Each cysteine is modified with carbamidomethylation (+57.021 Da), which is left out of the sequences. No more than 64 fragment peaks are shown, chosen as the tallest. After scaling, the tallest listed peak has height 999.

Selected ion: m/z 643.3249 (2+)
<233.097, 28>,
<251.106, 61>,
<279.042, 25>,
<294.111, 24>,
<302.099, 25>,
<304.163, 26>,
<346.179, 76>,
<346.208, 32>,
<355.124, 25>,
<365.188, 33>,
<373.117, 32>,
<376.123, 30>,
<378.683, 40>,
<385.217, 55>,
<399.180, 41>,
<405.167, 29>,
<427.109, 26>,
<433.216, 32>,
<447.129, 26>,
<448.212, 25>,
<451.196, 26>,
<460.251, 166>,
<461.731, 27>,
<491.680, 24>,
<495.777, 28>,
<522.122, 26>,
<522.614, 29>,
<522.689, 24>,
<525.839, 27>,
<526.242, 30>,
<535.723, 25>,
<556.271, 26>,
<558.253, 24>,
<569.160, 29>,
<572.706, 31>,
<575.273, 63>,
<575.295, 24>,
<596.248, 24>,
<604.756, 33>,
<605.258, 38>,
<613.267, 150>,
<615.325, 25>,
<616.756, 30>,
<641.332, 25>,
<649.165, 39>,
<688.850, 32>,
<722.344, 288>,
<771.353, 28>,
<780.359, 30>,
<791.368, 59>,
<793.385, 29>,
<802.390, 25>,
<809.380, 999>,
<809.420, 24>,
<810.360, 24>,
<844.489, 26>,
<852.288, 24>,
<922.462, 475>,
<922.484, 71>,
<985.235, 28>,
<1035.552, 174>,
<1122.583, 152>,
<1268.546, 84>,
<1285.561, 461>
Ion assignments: 809.38 is y7, 922.46 is y8, 722.34 is y6, 1035.55 is y9, 460.25 is y4, 1122.58 is y10, 346.18 is b3-H2O, 575.27 is y5, 251.11 is b2, 791.37 is y7-H2O, 385.22 is y3-H2O, 461.73 is y8(2+), 302.10 is DGE internal, 558.25 is y5-NH3
Putative IDs:
1. YSIISFDGEVR (99%)
PTMs: none; Formula: C58H88N14O19; Error: +0.2 ppm; Matched intensity: 56%; Backbone bonds with an ion: 7 of 10; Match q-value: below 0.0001; From protein: Galectin (LOC116051976, A0A8C9YIL7)

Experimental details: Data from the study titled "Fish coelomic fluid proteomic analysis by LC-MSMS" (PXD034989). The proteins underwent trypsin digestion. Instrument for these spectra: timsTOF Pro.